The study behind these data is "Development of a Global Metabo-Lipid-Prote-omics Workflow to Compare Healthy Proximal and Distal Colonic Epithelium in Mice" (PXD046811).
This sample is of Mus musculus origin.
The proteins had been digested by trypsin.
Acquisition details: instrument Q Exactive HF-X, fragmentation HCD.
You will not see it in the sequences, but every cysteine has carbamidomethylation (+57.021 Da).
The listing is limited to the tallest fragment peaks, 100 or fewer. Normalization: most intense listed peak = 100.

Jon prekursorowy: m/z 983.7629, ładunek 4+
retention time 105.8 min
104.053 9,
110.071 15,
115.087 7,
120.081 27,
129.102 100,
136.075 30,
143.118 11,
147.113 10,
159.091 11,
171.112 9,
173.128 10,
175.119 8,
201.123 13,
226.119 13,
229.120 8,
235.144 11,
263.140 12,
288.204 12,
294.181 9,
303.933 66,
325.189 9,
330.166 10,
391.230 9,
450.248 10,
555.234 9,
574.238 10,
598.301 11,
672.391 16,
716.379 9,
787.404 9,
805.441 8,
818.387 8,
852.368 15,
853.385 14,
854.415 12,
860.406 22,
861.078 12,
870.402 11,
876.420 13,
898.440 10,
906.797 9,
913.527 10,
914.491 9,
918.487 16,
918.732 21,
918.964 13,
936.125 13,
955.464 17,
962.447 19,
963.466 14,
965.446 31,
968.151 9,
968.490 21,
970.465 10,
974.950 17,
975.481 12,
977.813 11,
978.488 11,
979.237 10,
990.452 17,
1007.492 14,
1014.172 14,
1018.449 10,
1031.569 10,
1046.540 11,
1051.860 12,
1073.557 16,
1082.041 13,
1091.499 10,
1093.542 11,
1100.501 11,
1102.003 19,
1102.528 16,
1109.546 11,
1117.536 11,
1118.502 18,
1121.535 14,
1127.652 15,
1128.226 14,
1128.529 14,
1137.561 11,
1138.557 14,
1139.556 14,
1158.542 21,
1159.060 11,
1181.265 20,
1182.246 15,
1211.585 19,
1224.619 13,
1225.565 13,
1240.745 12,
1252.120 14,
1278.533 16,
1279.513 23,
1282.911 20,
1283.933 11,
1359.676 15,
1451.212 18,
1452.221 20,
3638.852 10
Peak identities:
* 147.113 = y1
* 672.391 = y6
* 913.527 = y8
* 1127.652 = y10
* 1240.745 = y11
* 1451.212 = y26²⁺
* 1181.265 = y32³⁺
* 263.140 = b2
* 391.230 = b3
* 918.487 = b8
* 1031.569 = b9
* 860.406 = b23³⁺
* 129.102 = y1-H2O
* 235.144 = a2
* 979.237 = p-H2O⁴⁺
* 110.071 = immonium H
* 136.075 = immonium Y
Leading candidate: YVKPTLTDLPSPSSETAHDECLHLLTLLQPTLVDK 0.90
Modifications: only the fixed ones; Formula: C175H283N43O57S; Error: -1.6 ppm; Bond coverage: 10 of 34; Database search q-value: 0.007; From protein: Interferon-induced helicase C domain-containing protein 1 (Ifih1, Q8R5F7); Residues: 94-128; Observed mass: 3931.022 Da